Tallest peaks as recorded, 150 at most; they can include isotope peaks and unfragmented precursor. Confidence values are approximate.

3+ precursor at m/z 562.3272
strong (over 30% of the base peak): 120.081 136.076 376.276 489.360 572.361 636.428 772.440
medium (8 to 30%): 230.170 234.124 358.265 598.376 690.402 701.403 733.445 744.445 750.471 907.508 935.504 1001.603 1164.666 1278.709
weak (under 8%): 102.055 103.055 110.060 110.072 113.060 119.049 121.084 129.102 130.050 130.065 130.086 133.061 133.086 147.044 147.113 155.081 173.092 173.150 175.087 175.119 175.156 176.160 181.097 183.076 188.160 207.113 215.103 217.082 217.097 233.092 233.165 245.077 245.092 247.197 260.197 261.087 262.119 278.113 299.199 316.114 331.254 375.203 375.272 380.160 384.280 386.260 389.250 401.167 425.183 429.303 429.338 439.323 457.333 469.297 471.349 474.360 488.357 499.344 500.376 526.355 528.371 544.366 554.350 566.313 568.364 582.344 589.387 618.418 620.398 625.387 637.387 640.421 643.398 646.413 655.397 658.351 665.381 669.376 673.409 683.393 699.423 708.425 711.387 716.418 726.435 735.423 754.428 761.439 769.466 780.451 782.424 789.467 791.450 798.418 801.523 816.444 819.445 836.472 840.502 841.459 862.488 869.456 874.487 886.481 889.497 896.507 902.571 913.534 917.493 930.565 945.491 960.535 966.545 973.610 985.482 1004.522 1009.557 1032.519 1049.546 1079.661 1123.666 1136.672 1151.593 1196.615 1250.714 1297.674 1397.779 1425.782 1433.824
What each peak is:
376.276 → y1 +K[+229.1629]
489.360 → y2 +L
636.428 → y3 +F
750.471 → y4 +N
913.534 → y5 +Y
358.265 → b1 +[+229.1629]-K
457.333 → b2 +V
572.361 → b3 +D
701.403 → b4 +E
772.440 → b5 +A
935.504 → b6 +Y
1049.546 → b7 +N
1196.615 → b8 +F
471.349 → y2-H2O
618.418 → y3-H2O
733.445 → y4-NH3
896.507 → y5-NH3
439.323 → b2-H2O
554.350 → b3-H2O
683.393 → b4-H2O
754.428 → b5-H2O
917.493 → b6-H2O
1032.519 → b7-NH3
429.338 → a2
544.366 → a3
673.409 → a4
744.445 → a5
907.508 → a6
215.103 → int. VD
217.082 → int. DE-CO
234.124 → int. NF-CO
245.077 → int. DE
262.119 → int. NF
278.113 → int. YN
316.114 → int. DEA
375.203 → int. NFL
425.183 → int. YNF
102.055 → imm. E
120.081 → imm. F
136.076 → imm. Y
230.170 → whole tag
121.084 → imm. F M+1
Peptide candidates:
1) [+229.1629]-KVDEAYNFLK[+229.1629]: 55%
2) K[+229.1629]VDEAYNFLK[+229.1629]: 45%
The fragments leave the site open.
Species: Staphylococcus aureus

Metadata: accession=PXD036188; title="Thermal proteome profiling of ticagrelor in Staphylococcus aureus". The sample originates from Staphylococcus aureus. Sample details: tmt mix: ticagrelor doses and temperatures (2D thermal proteome profiling). Protease: trypsin. Measurements were performed with Q Exactive as the instrument.